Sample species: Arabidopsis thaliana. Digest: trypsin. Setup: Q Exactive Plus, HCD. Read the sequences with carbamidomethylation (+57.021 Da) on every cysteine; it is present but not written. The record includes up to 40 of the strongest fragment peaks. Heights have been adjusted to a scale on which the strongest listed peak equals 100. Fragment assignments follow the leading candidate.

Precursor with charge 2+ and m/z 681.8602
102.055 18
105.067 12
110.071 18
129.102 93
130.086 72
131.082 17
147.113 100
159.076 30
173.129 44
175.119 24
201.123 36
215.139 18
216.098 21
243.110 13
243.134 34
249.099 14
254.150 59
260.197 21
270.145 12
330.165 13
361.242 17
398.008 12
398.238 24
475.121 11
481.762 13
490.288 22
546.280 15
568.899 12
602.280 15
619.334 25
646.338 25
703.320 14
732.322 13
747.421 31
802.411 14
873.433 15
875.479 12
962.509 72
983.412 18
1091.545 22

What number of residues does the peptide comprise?
12 residues.

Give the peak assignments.
- 102.055: imm E
- 129.102: y1-H2O
- 130.086: y1-NH3
- 131.082: a2
- 147.113: y1
- 159.076: b2
- 173.129: internal SL-CO
- 201.123: internal SL
- 215.139: internal TI
- 216.098: internal SQ
- 243.134: internal LE
- 254.150: b3-H2O
- 260.197: y2
- 330.165: internal SLE
- 361.242: y3
- 481.762: y8 2+
- 490.288: y4
- 546.280: y9 2+
- 619.334: y5
- 646.338: y11 2+
- 747.421: y6
- 873.433: b8
- 875.479: y7
- 962.509: y8
- 1091.545: y9

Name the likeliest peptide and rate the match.
ASLESQKEETIK (very strong, 99%)

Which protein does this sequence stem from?
AT4g32260/F10M6_100 (PDE334, Q42139), residues 188 to 199; the same sequence is also encoded elsewhere (other genes: 1).

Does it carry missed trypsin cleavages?
Cleavage was missed after K7, for a total of 1.

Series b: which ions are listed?
b2 and b8.

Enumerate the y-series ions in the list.
y1, y2, y3, y4, y5, y6, y7, y8, y9 and y11.